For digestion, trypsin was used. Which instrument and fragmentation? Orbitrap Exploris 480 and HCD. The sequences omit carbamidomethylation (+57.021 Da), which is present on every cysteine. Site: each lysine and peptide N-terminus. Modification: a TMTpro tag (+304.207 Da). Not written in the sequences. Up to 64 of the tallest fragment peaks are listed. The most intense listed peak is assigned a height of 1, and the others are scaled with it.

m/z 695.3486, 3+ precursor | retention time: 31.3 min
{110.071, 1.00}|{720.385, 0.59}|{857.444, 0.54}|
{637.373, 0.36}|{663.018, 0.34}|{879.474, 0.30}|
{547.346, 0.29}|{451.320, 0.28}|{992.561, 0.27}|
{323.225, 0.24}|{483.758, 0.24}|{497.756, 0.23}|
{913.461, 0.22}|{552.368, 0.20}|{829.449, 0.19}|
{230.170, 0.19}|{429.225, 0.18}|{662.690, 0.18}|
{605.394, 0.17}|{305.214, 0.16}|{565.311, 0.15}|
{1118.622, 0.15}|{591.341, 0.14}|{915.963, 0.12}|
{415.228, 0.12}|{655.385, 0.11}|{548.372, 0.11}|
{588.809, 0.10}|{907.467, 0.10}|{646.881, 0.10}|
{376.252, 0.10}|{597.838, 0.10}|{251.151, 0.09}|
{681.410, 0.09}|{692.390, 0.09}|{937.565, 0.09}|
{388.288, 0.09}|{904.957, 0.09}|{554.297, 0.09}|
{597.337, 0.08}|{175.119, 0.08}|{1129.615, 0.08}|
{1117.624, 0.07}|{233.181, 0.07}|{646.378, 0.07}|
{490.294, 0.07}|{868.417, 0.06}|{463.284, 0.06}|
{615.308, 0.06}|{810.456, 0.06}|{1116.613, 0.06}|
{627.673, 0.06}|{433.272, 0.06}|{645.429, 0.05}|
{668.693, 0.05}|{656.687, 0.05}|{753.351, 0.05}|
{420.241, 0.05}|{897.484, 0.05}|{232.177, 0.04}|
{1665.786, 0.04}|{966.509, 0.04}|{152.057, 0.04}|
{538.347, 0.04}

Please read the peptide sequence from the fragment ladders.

The precursor has m/z 695.3486 and charge 3+, which gives a neutral mass of 2083.024 Da.

y ions, from the C-terminus, starting at water plus a proton (19.018):
y1 451.320: +432.302 = K(+304.21)
y2 552.368: +101.048 = T
y3 681.410: +129.042 = E
y4 810.456: +129.046 = E
Remainder from the last y ion to MH+: 1273.58 = a stretch of undetermined residues

The b series is read from the N-terminus and starts from a proton (1.007):
b1 376.252: +375.245 = A with the terminal +304.21
b2 463.284: +87.032 = S
b3 591.341: +128.057 = Q
b4 720.385: +129.044 = E
b5 857.444: +137.059 = H

Given the precursor mass, the b ion at 857.444 and the y ion at 810.456 break bonds that are 417.14 apart: a stretch of undetermined residues

These steps get as far as ASQEH<417.14>EETK, leaving the gaps open.

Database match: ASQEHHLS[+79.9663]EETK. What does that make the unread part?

417.14 = HLS[+79.9663] (calculated 417.141)
The peptide's calculated mass is 2083.023 Da.

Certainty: 99%
Fragment ions:
451.320 → y1
552.368 → y2
681.410 → y3
810.456 → y4
376.252 → b1
463.284 → b2
591.341 → b3
720.385 → b4
857.444 → b5
429.225 → b5++
497.756 → b6++
554.297 → b7++
879.474 → y5-H3PO4
992.561 → y6-H3PO4
1129.615 → y7-H3PO4
565.311 → y7-H3PO4++
588.809 → b8-H3PO4++
692.390 → a4
829.449 → a5
662.690 → precursor-H3PO4+++
251.151 → int HL
110.071 → imm(H)
305.214 → tag ion
663.018 → precursor-H3PO4+++ 13C